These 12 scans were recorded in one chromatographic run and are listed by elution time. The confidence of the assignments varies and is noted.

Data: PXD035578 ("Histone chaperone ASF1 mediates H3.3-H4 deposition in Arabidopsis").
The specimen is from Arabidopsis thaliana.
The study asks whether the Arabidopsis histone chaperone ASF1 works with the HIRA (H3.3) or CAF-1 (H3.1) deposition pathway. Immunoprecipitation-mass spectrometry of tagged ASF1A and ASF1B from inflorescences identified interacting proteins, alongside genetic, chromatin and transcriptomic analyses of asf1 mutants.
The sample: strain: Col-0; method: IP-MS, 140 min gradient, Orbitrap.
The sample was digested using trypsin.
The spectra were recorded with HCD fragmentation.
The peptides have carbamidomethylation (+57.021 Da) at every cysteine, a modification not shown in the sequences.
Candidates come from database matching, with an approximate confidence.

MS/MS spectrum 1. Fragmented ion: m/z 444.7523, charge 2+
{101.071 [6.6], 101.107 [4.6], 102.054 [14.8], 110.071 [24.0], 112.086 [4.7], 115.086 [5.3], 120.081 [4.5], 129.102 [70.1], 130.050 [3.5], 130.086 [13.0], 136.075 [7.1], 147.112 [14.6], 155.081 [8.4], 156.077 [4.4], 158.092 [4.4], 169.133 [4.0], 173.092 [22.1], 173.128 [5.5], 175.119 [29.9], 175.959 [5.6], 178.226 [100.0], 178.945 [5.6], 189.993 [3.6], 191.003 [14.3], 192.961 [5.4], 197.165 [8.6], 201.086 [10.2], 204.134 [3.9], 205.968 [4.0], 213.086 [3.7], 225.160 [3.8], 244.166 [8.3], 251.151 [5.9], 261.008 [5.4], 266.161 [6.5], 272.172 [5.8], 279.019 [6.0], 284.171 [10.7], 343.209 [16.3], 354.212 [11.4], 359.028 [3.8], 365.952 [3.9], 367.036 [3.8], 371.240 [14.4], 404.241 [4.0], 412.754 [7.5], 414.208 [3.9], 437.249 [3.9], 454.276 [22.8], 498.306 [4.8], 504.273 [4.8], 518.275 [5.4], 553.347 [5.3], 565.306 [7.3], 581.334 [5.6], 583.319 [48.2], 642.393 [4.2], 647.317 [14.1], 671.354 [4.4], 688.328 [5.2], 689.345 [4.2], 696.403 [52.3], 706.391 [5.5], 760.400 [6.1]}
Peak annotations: {"y1 +R": 175.119, "y3 +PV": 371.240, "y5 +EM(+15.99)": 647.317, "y6 +L": 760.400, "y1-NH3": 158.092, "y3-NH3": 354.212, "y4-CH4SO": 454.276, "y5-CH4SO": 583.319, "y6-CH4SO": 696.403, "b2-NH3": 225.160, "a1": 101.107, "p-CH4SO^2": 412.754, "imm E": 102.054, "imm R-NH3": 112.086}
Candidates: {"KLEM(+15.99)PVR": 0.85}
Mass error: +0.2 ppm

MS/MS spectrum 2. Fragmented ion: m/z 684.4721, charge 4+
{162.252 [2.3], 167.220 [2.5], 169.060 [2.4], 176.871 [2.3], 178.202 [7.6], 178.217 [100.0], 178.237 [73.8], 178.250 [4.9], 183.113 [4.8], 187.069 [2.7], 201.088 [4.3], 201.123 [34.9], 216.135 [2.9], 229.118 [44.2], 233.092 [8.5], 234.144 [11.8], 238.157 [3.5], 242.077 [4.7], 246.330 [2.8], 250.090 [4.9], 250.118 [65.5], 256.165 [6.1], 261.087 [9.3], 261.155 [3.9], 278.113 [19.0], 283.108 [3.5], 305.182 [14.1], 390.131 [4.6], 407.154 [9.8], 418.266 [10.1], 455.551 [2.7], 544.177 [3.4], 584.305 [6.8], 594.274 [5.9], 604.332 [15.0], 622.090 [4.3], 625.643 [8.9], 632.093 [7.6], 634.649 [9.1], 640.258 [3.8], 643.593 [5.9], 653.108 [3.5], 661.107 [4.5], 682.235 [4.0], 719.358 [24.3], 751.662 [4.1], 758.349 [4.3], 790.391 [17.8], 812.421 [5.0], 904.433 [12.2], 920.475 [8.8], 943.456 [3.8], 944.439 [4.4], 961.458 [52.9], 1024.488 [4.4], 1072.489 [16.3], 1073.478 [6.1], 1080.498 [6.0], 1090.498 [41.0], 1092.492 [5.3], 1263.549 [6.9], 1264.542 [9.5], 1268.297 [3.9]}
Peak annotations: nothing assigned
Candidates: unknown
Seems to contain ions of: NYEGNADGEIASK/2 at m/z 684.31, with y2 234.144, b2 278.113, y3 305.182, b3 407.154, y4 418.266, y6 604.332, y7 719.358, y8 790.391, y9 904.433, y10 961.458, y11 1090.498

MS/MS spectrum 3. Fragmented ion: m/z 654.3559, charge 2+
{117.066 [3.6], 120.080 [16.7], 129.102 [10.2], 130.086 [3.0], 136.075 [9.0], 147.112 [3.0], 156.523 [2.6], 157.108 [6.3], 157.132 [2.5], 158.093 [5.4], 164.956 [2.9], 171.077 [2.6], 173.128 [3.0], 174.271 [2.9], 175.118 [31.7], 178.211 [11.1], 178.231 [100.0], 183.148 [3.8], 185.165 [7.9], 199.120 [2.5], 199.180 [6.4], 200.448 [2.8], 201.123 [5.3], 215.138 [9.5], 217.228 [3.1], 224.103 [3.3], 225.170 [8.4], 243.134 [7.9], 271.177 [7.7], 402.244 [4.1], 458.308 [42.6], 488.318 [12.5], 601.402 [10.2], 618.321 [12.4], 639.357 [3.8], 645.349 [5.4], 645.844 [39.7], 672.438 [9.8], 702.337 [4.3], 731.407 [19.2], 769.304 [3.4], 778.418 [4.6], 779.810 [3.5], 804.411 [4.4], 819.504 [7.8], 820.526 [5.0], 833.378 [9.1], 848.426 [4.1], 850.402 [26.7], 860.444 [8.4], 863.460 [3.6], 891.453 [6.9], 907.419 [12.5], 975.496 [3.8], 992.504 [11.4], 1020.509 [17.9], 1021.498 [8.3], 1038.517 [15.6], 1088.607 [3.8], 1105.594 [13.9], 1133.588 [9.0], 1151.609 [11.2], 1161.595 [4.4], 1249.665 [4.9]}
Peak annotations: {"y1 +R": 175.118, "y4 +GLI": 458.308, "y8": 804.411, "y9 +S": 891.453, "y10 +F": 1038.517, "y11 +I": 1151.609, "b8": 850.402, "b9 +G": 907.419, "b10 +L": 1020.509, "b11 +I": 1133.588, "y1-H2O": 157.108, "y1-NH3": 158.093, "y2-NH3": 271.177, "y10-NH3": 1021.498, "b8-NH3": 833.378, "a11": 1105.594, "p-H2O^2": 645.349, "p-NH3^2": 645.844, "imm F": 120.080}
Candidates: {"RIFSGSSDGLIR": 0.99}
Mass error: -1.6 ppm

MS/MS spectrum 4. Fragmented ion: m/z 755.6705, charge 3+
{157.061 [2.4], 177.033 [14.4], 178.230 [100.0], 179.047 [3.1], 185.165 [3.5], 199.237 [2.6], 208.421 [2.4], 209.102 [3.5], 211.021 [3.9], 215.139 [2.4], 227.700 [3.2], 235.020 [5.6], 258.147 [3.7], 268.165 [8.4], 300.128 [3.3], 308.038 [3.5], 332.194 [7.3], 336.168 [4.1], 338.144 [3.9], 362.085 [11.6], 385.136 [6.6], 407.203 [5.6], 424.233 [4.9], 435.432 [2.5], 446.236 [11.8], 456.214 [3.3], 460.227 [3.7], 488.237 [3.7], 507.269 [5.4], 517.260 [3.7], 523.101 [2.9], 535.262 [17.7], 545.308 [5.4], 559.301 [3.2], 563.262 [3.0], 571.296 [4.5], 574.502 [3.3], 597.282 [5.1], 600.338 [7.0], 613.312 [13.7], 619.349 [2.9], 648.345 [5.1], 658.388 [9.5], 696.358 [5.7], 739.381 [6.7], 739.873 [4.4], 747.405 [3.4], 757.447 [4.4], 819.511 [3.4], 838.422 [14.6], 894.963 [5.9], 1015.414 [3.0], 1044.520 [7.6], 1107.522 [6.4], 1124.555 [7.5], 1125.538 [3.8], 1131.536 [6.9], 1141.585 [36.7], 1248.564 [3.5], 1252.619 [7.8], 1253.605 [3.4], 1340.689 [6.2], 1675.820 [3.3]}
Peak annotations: nothing assigned
Candidates: none found

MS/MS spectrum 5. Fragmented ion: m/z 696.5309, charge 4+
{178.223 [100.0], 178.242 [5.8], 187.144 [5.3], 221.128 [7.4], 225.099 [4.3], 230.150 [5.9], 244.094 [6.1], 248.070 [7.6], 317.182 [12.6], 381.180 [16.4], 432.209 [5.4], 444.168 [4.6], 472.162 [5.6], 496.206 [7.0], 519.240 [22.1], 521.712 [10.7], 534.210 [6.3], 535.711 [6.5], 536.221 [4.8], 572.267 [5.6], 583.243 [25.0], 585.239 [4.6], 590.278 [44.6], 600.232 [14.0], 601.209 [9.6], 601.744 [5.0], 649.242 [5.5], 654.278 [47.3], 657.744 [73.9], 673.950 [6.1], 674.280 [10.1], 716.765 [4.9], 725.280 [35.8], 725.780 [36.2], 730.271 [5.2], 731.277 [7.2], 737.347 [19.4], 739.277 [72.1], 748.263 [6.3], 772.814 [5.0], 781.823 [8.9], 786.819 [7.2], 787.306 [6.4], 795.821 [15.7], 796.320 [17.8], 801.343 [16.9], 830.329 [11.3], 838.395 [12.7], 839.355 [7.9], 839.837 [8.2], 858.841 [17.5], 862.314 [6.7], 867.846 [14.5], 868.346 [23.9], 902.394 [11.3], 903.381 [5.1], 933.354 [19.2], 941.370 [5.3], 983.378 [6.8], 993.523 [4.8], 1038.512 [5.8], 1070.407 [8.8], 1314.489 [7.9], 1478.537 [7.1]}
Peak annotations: {"y3 +SM(+15.99)K": 381.180, "y4 +D": 496.206, "y5 +S": 583.243, "y6 +A": 654.278, "y7 +F": 801.343, "y8 +T": 902.394, "b2 +SC": 248.070, "b4 +SH": 472.162, "b5 +E": 601.209, "b6 +F": 748.263, "b7 +N": 862.314, "b8 +A": 933.354, "b9 +H": 1070.407, "b9^2": 535.711, "b10^2 +E": 600.232, "b11 +D": 1314.489, "b11^2": 657.744, "b12^2 +Y": 739.277, "b13^2 +I": 795.821, "b15^2 +SG": 867.846, "b16^2 +M(+15.99)": 941.370, "y2-CH4SO": 230.150, "y3-CH4SO": 317.182, "y4-CH4SO": 432.209, "y5-CH4SO": 519.240, "y6-CH4SO": 590.278, "y7-CH4SO": 737.347, "y8-CH4SO": 838.395, "b6-H2O": 730.271, "b11-NH3^2": 649.242, "b13-H2O^2": 786.819, "b13-NH3^2": 787.306, "b14-H2O^2": 830.329, "b15-H2O^2": 858.841, "b17-NH3^2": 983.378, "a4": 444.168, "int. SH": 225.099, "b13^2+i": 796.320, "b15^2+i": 868.346}
Candidates: {"SCSHEFNAHEDYISGM(+15.99)TFASDSM(+15.99)K": 0.99}
Mass error: -0.0 ppm

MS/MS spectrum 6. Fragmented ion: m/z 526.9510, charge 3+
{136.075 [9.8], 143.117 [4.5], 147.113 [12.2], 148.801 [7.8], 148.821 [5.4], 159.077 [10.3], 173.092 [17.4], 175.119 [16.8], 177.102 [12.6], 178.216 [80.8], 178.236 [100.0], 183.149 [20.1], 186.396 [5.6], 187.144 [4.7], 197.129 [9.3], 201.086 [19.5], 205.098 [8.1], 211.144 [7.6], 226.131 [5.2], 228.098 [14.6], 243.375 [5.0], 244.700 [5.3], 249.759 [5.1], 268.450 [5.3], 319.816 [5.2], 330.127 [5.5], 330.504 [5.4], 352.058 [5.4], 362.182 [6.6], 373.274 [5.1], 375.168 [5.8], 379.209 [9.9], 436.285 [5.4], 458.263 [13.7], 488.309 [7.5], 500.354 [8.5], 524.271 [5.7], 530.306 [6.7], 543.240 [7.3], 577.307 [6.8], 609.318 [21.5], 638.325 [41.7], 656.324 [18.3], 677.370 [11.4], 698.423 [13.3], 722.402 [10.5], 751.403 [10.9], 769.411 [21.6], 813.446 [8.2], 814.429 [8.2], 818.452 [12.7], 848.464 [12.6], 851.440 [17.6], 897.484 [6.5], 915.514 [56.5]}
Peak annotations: {"y1 +K": 147.113, "y3^2 +LI": 187.144, "y4 +D": 488.309, "y7 +SKD": 818.452, "y8 +P": 915.514, "y8^2": 458.263, "b2 +TG": 159.077}
Candidates: {"TGFGSTLPSKDDLIK": 0.90}
Mass error: +0.7 ppm

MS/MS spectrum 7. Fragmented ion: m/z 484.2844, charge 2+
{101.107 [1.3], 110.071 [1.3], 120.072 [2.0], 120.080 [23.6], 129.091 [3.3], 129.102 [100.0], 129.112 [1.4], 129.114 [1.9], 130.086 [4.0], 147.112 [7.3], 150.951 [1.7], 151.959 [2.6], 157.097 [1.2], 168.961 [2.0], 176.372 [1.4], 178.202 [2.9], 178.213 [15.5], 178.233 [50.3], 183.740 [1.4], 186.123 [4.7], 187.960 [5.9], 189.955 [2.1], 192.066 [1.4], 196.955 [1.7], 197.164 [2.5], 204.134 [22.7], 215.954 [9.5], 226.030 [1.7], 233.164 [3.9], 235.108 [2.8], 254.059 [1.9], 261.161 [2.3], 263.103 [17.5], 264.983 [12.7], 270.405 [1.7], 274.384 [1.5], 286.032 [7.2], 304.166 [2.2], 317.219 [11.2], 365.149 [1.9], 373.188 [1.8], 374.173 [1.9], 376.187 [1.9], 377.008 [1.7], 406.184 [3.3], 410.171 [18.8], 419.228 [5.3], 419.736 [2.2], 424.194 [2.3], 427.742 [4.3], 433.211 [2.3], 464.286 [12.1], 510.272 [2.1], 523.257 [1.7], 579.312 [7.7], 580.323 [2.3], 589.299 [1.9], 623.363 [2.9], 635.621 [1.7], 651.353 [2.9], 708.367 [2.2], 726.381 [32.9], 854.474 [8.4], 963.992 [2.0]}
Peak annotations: {"y1 +K": 147.112, "y2 +G": 204.134, "y3 +L": 317.219, "y4 +F": 464.286, "y5 +D": 579.312, "y6 +F": 726.381, "y7 +K": 854.474, "y7^2": 427.742, "b5": 651.353, "y1-H2O": 129.102, "y1-NH3": 130.086, "y2-H2O": 186.123, "y6-H2O": 708.367, "y7-NH3^2": 419.228, "int. DFL": 376.187, "int. FDF": 410.171, "int. DFLG": 433.211, "int. FDFL": 523.257, "imm K": 101.107, "imm F": 120.080}
Candidates: {"IKFDFLGK": 0.50, "LKFDFLGK": 0.50}

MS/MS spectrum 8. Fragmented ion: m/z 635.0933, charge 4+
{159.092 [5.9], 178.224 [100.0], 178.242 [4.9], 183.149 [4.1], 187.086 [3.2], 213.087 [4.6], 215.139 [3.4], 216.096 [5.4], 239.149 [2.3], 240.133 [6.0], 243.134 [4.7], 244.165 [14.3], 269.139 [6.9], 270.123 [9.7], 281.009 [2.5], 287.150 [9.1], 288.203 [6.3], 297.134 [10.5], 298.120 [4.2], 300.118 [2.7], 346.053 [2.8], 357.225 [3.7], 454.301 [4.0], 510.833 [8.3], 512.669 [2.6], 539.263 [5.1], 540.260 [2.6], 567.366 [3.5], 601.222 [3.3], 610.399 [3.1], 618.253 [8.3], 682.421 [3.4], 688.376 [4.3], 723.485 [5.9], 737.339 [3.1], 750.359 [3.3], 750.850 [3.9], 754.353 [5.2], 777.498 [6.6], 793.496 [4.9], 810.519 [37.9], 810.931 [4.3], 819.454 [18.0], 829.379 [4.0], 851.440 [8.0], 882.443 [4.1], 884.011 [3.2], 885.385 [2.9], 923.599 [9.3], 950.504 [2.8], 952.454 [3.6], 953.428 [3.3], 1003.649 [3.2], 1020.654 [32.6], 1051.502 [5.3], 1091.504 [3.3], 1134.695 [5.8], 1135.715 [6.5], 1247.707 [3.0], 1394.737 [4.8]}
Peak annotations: {"y2 +PK": 244.165, "y4 +PL": 454.301, "y5 +R": 610.399, "y6 +L": 723.485, "y7 +S": 810.519, "y8 +L": 923.599, "y9 +P": 1020.654, "y9^2": 510.833, "y10 +N": 1134.695, "y15^2": 819.454, "y7-NH3": 793.496, "y15-NH3^2": 810.931, "b2-H2O": 297.134, "b2-NH3": 298.120, "b4-H2O": 539.263, "b6-H2O": 754.353, "b7-H2O": 882.443, "a2": 287.150, "int. PD": 213.087, "int. IE-CO": 215.139, "int. SQ": 216.096, "int. IE": 243.134, "int. PDS": 300.118, "int. SLR": 357.225, "int. PDSGFN": 618.253, "imm W": 159.092}
Candidates: {"QWIESQKPDSGFNPLSLRPLPK": 0.90}
Mass error: +0.1 ppm

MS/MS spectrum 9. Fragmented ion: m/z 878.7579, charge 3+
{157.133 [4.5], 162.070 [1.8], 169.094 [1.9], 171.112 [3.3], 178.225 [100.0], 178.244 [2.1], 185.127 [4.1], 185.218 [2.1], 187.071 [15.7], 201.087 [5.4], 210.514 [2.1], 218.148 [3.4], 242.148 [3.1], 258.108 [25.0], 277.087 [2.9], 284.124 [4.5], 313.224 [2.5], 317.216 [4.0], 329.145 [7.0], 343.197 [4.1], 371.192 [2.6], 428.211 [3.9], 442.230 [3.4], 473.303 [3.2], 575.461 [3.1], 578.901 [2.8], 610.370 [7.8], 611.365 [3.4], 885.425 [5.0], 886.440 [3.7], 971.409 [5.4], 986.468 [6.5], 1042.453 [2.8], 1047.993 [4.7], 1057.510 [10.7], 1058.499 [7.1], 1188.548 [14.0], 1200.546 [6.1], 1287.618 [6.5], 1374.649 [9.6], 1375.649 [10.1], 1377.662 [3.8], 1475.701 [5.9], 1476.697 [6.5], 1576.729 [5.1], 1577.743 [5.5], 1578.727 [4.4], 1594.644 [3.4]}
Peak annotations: {"y2 +AK": 218.148, "y3 +V": 317.216, "y5 +GV": 473.303, "y6 +H": 610.370, "y8 +CD": 885.425, "y9 +T": 986.468, "y10 +A": 1057.510, "y11 +M": 1188.548, "y12 +V": 1287.618, "y13 +S": 1374.649, "y14 +T": 1475.701, "y15 +T": 1576.729, "b2 +GE": 187.071, "b3 +A": 258.108, "b4 +I": 371.192, "b5 +A": 442.230, "b16": 1577.743, "a4": 343.197, "int. GIA": 242.148, "y13+i": 1375.649, "y14+i": 1476.697}
Candidates: {"GEAIAVGIAEM(+15.99)TTSVMATCDHGVVAK": 0.99}
Mass error: +0.7 ppm

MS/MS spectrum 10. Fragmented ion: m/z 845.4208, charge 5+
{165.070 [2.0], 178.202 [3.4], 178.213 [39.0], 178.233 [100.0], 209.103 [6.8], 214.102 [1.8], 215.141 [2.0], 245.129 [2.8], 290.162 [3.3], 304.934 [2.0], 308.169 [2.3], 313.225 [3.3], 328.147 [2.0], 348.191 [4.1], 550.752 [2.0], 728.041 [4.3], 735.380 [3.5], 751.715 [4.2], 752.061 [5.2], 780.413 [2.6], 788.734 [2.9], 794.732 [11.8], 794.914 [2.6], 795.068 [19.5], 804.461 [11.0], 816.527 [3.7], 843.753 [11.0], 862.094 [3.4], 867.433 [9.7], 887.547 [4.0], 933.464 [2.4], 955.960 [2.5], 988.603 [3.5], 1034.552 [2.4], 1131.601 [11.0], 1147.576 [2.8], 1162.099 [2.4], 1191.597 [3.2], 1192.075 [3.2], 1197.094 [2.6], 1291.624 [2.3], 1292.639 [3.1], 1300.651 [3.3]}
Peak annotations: nothing assigned
Candidates: not identified

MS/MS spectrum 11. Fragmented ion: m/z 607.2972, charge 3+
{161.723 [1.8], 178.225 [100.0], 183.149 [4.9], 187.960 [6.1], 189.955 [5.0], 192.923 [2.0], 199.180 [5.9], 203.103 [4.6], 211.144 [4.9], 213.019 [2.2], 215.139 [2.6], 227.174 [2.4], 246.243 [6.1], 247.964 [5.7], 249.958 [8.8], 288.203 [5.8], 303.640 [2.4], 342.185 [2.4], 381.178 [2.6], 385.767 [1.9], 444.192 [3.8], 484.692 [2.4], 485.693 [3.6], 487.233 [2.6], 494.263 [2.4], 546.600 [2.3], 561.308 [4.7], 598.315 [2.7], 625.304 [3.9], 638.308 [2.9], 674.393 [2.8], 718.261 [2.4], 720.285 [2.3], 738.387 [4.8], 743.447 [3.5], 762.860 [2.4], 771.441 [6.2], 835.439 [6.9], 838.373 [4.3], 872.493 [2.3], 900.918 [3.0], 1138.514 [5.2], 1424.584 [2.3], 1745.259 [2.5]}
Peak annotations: {"y3 +M(+15.99)SK": 381.178, "y4 +L": 494.263, "y5 +M": 625.304, "y6 +I": 738.387, "y7 +P": 835.439, "b7": 838.373, "y5-CH4SO": 561.308, "y6-CH4SO": 674.393, "y7-CH4SO": 771.441}
Candidates: {"DKFDFGQFPIMLM(+15.99)SK": 0.90}
Mass error: +0.7 ppm

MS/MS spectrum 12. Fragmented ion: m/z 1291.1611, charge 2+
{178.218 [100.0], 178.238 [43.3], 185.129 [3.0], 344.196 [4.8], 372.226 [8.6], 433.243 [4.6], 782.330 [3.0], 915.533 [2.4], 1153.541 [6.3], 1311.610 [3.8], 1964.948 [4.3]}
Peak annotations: {"y4": 372.226, "y11": 1153.541, "y13 +GT": 1311.610, "y19": 1964.948, "b4": 433.243, "b3-H2O": 344.196}
Candidates: {"FTLALAPTLNLDGTPDTGYFTPGAK": 0.60}